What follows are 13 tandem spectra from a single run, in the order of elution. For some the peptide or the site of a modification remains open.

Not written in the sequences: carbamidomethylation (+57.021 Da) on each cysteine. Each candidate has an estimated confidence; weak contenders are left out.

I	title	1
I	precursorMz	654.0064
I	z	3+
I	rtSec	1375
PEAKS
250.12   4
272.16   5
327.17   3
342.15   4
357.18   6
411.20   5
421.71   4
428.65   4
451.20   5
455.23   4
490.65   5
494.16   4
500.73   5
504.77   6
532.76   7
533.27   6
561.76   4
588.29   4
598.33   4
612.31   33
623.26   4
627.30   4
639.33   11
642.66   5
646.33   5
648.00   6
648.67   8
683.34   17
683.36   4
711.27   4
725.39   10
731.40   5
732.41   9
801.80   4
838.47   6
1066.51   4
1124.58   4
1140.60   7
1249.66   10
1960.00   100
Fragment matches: {"b10-H2O++": 504.77, "y11++": 561.76, "y6": 612.31, "b12++": 639.33, "p-H2O+++": 648.00, "y7": 683.34, "b7": 725.39, "b8": 838.47, "b11": 1140.60, "p": 1960.00}
Peptide call: RPDGSIVITSNHAPGEGPR
How sure: 90%
Precursor mass error: +2.6 ppm | Explained intensity: 57% | Residues whose order the peaks leave open: R1-V7, T9-N11, P14-R19

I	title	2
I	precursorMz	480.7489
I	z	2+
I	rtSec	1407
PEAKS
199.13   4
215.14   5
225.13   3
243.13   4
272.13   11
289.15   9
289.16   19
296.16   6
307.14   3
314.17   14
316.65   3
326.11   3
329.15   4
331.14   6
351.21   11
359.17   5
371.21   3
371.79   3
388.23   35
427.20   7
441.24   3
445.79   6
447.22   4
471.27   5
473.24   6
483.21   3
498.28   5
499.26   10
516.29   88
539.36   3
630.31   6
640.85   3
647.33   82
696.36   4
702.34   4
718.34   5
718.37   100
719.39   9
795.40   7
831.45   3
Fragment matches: {"a2": 215.14, "b2-H2O": 225.13, "b2": 243.13, "y2-NH3": 272.13, "y2": 289.16, "b3-H2O": 296.16, "b3": 314.17, "int(AMQ)": 331.14, "int(MQV)": 359.17, "y3-NH3": 371.21, "y3": 388.23, "b4-H2O": 427.20, "y4-H2O": 498.28, "y4-NH3": 499.26, "y4": 516.29, "y5-NH3": 630.31, "y5": 647.33, "y6": 718.37, "y7": 831.45}
Peptide call: ELAMQVNR
How sure: 99%
Precursor mass error: -2.7 ppm | Explained intensity: 80% | Residues whose order the peaks leave open: N7-R8

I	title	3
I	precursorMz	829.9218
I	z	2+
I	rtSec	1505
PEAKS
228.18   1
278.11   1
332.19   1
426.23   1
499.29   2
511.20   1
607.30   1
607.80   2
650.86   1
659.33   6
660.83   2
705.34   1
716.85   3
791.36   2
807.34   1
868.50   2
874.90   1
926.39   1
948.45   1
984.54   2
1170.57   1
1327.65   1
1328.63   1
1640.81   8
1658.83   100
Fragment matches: {"y3": 332.19, "b7-NH3++": 426.23, "y12++": 659.33, "y13++": 716.85, "y8": 791.36, "b7": 868.50, "b12": 1327.65}
Peptide call: ILDQEIRDADSAQGK
How sure: 90%
Precursor mass error: +1.2 ppm | Explained intensity: 11% | Residues whose order the peaks leave open: Q4-R7, D8-A12, Q13-K15

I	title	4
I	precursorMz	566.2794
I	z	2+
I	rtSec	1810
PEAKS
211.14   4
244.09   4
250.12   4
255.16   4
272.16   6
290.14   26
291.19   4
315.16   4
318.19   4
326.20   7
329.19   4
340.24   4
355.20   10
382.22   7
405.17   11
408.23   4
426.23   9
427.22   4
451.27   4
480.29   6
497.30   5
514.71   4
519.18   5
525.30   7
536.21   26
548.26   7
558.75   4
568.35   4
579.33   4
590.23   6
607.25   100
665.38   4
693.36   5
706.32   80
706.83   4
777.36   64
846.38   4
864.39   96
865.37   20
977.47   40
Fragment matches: {"int(PL)": 211.14, "int(LSA)": 272.16, "y2": 290.14, "b4": 355.20, "y3": 405.17, "b5-H2O": 408.23, "b5": 426.23, "y4-NH3": 519.18, "b6": 525.30, "y4": 536.21, "y5-NH3": 590.23, "y5": 607.25, "y6": 706.32, "y7": 777.36, "y8-H2O": 846.38, "y8": 864.39, "y9": 977.47}
Peptide call: GPLSAVAMDDR
How sure: 99%
Precursor mass error: +4.6 ppm | Explained intensity: 81% | Residues whose order the peaks leave open: G1-P2, D10-R11

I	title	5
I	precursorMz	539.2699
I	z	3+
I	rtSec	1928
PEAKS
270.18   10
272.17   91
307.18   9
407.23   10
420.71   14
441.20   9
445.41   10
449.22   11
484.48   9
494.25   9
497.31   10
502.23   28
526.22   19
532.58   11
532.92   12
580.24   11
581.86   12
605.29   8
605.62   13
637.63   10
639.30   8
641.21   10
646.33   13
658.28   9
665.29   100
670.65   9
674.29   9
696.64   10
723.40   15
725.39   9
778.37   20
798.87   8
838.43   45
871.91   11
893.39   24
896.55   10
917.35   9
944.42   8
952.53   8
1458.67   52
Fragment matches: {"y2": 272.17, "b5": 497.31, "y4": 502.23, "int(PSPED)": 526.22, "y5": 665.29, "b7": 723.40, "y6": 778.37, "b8": 838.43, "y7": 893.39}
Peptide call: AKLPSPEDIYDDPR
How sure: 90%
Precursor mass error: -0.7 ppm | Explained intensity: 50% | Residues whose order the peaks leave open: A1-S5, P6-E7, P13-R14

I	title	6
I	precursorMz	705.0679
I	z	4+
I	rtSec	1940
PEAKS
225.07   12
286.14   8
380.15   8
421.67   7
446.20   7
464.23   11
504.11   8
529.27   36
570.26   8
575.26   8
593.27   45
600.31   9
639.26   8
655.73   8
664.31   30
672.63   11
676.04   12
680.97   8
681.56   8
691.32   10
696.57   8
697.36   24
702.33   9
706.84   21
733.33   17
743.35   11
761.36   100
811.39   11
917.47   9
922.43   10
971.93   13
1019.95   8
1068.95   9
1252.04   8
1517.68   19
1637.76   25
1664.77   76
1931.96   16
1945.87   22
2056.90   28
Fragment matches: {"b3": 286.14, "y4": 464.23, "b5": 570.26, "y5-H2O": 575.26, "y5": 593.27, "y6-CH4SO": 600.31, "y6": 664.31, "b12++": 702.33, "b6": 733.33, "y7-H2O": 743.35, "y7": 761.36, "b17++": 971.93, "b18-H2O++": 1019.95, "b19-NH3++": 1068.95, "b14": 1517.68, "b15": 1664.77, "b18": 2056.90}
Peptide call: VGEFHYLHHAPDGGFYDNPAEM(ox)AAR
How sure: 90%
Precursor mass error: +0.8 ppm | Explained intensity: 58% | Residues whose order the peaks leave open: V1-E3, F4-H5, L7-D12, Y16-D17, M22-R25

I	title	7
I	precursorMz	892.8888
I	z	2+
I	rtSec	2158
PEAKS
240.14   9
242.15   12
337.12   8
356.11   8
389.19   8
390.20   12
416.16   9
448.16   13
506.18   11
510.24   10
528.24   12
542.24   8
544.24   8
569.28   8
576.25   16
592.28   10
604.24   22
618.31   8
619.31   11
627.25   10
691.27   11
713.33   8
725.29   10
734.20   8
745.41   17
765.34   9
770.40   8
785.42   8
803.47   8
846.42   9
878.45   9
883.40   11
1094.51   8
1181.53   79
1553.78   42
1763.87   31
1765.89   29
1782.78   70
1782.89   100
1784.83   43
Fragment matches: {"y3": 390.20, "b5": 448.16, "b7": 604.24, "y5": 618.31, "b8": 691.27, "y6": 765.34, "y9": 1094.51, "y10": 1181.53}
Peptide call: DGGMSGVSTDLM(ox)DLDQK
How sure: 90%
Precursor mass error: +1.5 ppm | Explained intensity: 22% | Residues whose order the peaks leave open: D1-S5, G6-V7, T9-L11, D13-L14, D15-K17

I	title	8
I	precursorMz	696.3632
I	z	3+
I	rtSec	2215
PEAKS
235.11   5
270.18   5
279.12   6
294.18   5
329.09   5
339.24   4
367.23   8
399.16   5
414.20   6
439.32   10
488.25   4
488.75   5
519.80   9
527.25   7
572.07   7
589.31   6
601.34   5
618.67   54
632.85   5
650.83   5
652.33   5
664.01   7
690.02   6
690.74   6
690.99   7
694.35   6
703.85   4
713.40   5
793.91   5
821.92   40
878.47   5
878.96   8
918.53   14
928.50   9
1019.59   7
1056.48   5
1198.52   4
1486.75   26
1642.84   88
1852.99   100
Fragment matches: {"b2": 235.11, "y8++": 488.25, "y5": 589.31, "b6": 601.34, "y11++": 650.83, "y12++": 694.35, "y15++": 821.92, "y16++": 878.47, "y13": 1486.75, "y15": 1642.84, "y17": 1852.99}
Peptide call: YAPIGVVSPLDRETGDELR
How sure: 90%
Precursor mass error: -0.8 ppm | Explained intensity: 56% | Residues whose order the peaks leave open: Y1-A2, G5-V6, P9-D11, R12-T14, G15-R19

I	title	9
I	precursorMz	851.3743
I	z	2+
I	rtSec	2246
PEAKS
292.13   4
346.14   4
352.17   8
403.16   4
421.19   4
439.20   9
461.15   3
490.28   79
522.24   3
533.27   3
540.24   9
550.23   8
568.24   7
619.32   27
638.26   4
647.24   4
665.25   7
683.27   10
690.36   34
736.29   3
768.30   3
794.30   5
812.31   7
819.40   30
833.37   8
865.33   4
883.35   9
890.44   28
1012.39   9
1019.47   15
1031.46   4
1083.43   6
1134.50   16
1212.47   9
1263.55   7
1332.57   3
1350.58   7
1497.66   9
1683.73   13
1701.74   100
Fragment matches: {"b3": 352.17, "b4-H2O": 421.19, "b4": 439.20, "int(SEDE)": 461.15, "y4": 490.28, "a5": 540.24, "b5-H2O": 550.23, "b5": 568.24, "y5": 619.32, "b6-H2O": 665.25, "b6": 683.27, "y6": 690.36, "b7-H2O": 794.30, "b7": 812.31, "y7": 819.40, "b8-H2O": 865.33, "b8": 883.35, "y8": 890.44, "b9": 1012.39, "y9": 1019.47, "b10": 1083.43, "y10": 1134.50, "b11": 1212.47, "y11": 1263.55, "y12-H2O": 1332.57, "y12": 1350.58, "y13": 1497.66, "p": 1701.74}
Peptide call: FGFSEDEAEAEPFAR
How sure: 99%
Precursor mass error: +1.3 ppm | Explained intensity: 89% | Residues whose order the peaks leave open: F1-G2, P12-R15

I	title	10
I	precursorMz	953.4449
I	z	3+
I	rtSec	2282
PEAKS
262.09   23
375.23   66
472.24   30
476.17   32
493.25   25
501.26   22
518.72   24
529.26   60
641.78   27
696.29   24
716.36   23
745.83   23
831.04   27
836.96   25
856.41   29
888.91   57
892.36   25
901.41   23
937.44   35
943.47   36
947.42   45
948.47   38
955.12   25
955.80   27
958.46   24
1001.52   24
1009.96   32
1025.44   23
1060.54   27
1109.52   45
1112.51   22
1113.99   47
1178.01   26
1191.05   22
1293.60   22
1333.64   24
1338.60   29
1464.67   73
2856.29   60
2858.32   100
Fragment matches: {"y3": 375.23, "y8++": 472.24, "y9++": 529.26, "b16++": 901.41, "b9-H2O": 937.44, "y8": 943.47, "p-H2O+++": 947.42, "y11": 1333.64, "y12": 1464.67}
Peptide call: AIMYYGAANRDPAMFENPDQLDVTR
How sure: 60%

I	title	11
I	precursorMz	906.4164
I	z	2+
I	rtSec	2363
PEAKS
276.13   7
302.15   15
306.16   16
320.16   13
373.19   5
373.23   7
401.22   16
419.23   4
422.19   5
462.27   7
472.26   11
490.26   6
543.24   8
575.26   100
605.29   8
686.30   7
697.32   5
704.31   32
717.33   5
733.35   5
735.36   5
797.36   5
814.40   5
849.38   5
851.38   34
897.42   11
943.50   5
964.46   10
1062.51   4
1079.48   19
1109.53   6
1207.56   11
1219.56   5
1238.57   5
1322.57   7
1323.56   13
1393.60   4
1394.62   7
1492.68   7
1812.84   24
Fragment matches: {"b3-H2O": 302.15, "y2": 306.16, "b3": 320.16, "b4-H2O": 401.22, "b4": 419.23, "a5": 462.27, "b5-H2O": 472.26, "b5": 490.26, "y5": 575.26, "b6": 605.29, "y6-H2O": 686.30, "y12++": 697.32, "y6": 704.31, "b7": 733.35, "y14++": 797.36, "y7": 851.38, "p-H2O++": 897.42, "y8": 964.46, "y9": 1079.48, "y10": 1207.56, "b11-H2O": 1219.56, "y11": 1322.57, "y12": 1393.60, "y12 M+1": 1394.62, "y13": 1492.68}
Peptide call: FATVADQDLFEPGDMR
How sure: 99%
Precursor mass error: -0.7 ppm | Explained intensity: 77% | Residues whose order the peaks leave open: F1-A2, P12-D14, M15-R16

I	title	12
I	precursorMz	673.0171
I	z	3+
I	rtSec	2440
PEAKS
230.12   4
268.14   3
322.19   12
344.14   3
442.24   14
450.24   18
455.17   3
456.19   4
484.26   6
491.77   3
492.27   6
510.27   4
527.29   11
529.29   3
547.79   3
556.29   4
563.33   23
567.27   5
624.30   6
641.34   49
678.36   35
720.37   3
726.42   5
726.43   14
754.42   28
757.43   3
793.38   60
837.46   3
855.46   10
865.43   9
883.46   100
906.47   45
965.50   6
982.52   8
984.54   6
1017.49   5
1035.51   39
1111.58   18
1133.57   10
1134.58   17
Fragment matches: {"y2": 322.19, "int(IDD)": 344.14, "b7++": 442.24, "y3": 450.24, "b8++": 491.77, "b4": 527.29, "b9++": 556.29, "y4": 563.33, "b5-NH3": 624.30, "b5": 641.34, "y5": 678.36, "a6": 726.42, "b6": 754.42, "y6": 793.38, "b7": 883.46, "y7": 906.47, "b8-NH3": 965.50, "b8": 982.52, "y8": 1035.51, "b9": 1111.58, "y9": 1134.58}
Peptide call: QRLENLEVEIDDLQFR
How sure: 99%
Precursor mass error: +0.9 ppm | Explained intensity: 83% | Residues whose order the peaks leave open: Q1-E4, F15-R16

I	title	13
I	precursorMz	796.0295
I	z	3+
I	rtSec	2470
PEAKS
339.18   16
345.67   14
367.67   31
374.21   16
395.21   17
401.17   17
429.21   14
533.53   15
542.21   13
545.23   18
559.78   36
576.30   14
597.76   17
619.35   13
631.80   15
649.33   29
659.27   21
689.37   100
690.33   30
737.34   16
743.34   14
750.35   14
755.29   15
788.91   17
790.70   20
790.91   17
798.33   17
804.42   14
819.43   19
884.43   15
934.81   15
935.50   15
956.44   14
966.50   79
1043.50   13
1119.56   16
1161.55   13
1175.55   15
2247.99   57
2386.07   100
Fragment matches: {"y6++": 345.67, "b7++": 367.67, "y3": 395.21, "y9++": 559.78, "b11-NH3++": 597.76, "y11++": 631.80, "y6": 690.33, "y20+++": 750.35, "y10": 1175.55, "p": 2386.07}
Peptide call: HPEAVEAMMQSGWEIASHGYR
How sure: 90%
Precursor mass error: +1.5 ppm | Explained intensity: 30% | Residues whose order the peaks leave open: P2-A7, M8-Q10, W13-I15, A16-H18, G19-R21

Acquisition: The analysed material came from Caulobacter vibrioides NA1000. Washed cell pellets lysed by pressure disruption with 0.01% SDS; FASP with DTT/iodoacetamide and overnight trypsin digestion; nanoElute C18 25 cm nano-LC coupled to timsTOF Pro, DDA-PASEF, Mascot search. The sample: strain: NA1000; material: whole cells. Digestion protease: trypsin. MS/MS acquired on timsTOF Pro.